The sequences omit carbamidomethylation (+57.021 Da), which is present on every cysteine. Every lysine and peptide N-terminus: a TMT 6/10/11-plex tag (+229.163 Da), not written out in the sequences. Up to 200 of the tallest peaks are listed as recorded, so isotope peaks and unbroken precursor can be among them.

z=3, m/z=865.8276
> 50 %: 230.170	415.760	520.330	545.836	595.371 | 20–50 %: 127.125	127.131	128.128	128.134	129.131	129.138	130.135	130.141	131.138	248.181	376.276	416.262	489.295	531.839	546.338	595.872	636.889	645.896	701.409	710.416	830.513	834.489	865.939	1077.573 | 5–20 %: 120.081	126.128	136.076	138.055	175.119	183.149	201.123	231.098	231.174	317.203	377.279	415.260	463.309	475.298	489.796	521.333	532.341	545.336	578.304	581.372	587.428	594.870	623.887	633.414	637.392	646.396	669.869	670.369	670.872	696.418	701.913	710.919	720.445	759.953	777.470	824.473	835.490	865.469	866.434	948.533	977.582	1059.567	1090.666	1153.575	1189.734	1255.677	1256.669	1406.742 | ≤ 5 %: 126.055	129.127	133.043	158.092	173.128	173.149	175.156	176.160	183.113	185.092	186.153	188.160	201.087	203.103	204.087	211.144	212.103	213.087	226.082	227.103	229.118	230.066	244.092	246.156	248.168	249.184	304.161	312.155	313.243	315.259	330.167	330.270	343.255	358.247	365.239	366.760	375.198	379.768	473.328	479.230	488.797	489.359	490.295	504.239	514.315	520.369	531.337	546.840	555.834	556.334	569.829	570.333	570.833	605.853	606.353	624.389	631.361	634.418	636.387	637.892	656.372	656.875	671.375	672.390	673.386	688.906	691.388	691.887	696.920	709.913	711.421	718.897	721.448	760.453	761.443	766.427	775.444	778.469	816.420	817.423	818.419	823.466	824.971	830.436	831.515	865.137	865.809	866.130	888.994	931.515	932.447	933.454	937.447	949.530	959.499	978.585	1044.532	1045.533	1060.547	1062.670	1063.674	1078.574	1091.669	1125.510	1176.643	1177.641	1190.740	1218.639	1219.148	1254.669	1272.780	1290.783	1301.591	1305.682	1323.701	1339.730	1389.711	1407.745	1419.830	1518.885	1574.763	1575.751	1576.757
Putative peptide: KGADFLVTEVENGGSLGSK
Certainty: 0.99
Other possibilities: none
Elemental formula: C106[13C]12H194N25[15N]3O36
Bond coverage: 17 of 18
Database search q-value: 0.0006
From protein: Pyruvate kinase PKM (PKM, P14618)
Position in protein: 188-206
Organism: Homo sapiens
Cleavage: one end was not made by the enzyme
Interpreted peaks:
y1: 376.276
y2: 463.309
y3: 520.330
y4: 633.414
y5: 720.445
y6: 777.470
y7: 834.489
y8: 948.533
y9: 1077.573
y10: 1176.643
y11: 1305.682
y12: 1406.742
b1: 587.428
b3++: 358.247
b4: 830.513
b4++: 415.760
b5: 977.582
b5++: 489.295
b6: 1090.666
b6++: 545.836
b7: 1189.734
b7++: 595.371
b8: 1290.783
b8++: 645.896
b9: 1419.830
b9++: 710.416
b10: 1518.885
b10++: 759.953
b11++: 824.473
y9-H2O: 1059.567
y9-NH3: 1060.547
y12-NH3: 1389.711
b8-H2O: 1272.780
b8-H2O++: 636.889
b9-H2O++: 701.409
a6: 1062.670
VT-CO internal: 173.128
VT-H2O internal: 183.113
VT internal: 201.123
TE-CO internal: 203.103
TE-H2O internal: 213.087
EN-H2O internal: 226.082
EV internal: 229.118
TE internal: 231.098
EN internal: 244.092
VTE-H2O internal: 312.155
VTE internal: 330.167
imm F: 120.081
whole tag: 230.170
tag reporter: 126.128
tag reporter: 127.125
tag reporter: 127.131
tag reporter: 128.128
tag reporter: 128.134
tag reporter: 129.127
tag reporter: 129.131
tag reporter: 129.138
tag reporter: 130.135
tag reporter: 130.141
tag reporter: 131.138
whole tag iso1: 231.174
y1 iso1: 377.279
b4++ iso1: 416.262
b5++ iso1: 489.796
b5++ iso2: 490.295
y3 iso1: 521.333
b6++ iso1: 546.338
b6++ iso2: 546.840
b7++ iso1: 595.872
y4 iso1: 634.418
b8-H2O++ iso1: 637.392
b8-H2O++ iso2: 637.892
b8++ iso1: 646.396
b9-H2O++ iso1: 701.913
b9++ iso1: 710.919
b9++ iso2: 711.421
y5 iso1: 721.448
b10++ iso1: 760.453
y6 iso1: 778.469
b11++ iso1: 824.971
b4 iso1: 831.515
y7 iso1: 835.490
y8 iso1: 949.530
b5 iso1: 978.585
a6 iso1: 1063.674
y9 iso1: 1078.574
b6 iso1: 1091.669
y10 iso1: 1177.641
b7 iso1: 1190.740
y12 iso1: 1407.745

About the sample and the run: organism=Homo sapiens. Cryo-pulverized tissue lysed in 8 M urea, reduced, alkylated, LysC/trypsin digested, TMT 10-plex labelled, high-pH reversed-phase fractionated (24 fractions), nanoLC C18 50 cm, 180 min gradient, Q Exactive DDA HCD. The sample: material: lung tissue; clinical group: never-smoker lung adenocarcinoma without EGFR or ALK alteration; extract: tryptic peptides, high-pH reversed-phase fraction, global proteome; fraction: 1. The enzyme used for digestion was trypsin. Fragmentation: HCD; instrument: Q Exactive.